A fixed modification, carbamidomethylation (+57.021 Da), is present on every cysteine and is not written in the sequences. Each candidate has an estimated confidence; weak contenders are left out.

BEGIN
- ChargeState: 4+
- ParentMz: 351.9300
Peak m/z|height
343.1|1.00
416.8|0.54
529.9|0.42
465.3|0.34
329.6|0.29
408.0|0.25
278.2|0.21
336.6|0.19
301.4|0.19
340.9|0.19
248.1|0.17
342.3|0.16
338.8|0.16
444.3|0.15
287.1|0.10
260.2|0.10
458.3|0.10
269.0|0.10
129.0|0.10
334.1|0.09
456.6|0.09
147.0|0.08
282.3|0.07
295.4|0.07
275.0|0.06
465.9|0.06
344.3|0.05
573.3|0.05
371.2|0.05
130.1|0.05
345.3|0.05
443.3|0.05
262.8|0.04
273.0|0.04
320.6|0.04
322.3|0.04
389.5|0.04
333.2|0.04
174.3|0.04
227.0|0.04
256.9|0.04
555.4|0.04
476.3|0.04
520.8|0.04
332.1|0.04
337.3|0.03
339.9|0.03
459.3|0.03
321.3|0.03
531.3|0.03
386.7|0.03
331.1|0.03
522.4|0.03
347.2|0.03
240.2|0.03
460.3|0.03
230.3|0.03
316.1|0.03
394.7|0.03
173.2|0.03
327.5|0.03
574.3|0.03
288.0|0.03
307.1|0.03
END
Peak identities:
mz,ion
147.0,y1 +K
260.2,y2 +L
347.2,y3 +S
476.3,y4 +E
287.1,y5++ +P
416.8,b7++
465.3,b8++ +P
529.9,b9++ +E
129.0,y1-H2O
458.3,y4-H2O
Proposed peptide: VPFAWCAPESLK
Estimated probability: 99%
Close rivals: n/a
Modified residues: only the fixed ones
Molecular formula: C66H97N15O17S
Calculated monoisotopic mass: 1403.6908 Da
Mass error: +0.1 ppm
Matched intensity: 28%
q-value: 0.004
Species: Mus musculus
Precursor neutral mass: 1403.691 Da

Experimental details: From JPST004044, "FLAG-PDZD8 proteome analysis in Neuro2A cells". The origin of the sample is Mus musculus. Experimental condition: strain: Neuro2A; material: cells; extract: FLAG immunoprecipitate. Digestion: trypsin. Instrument | LTQ Orbitrap. Fragment tolerance: 0.5 m/z.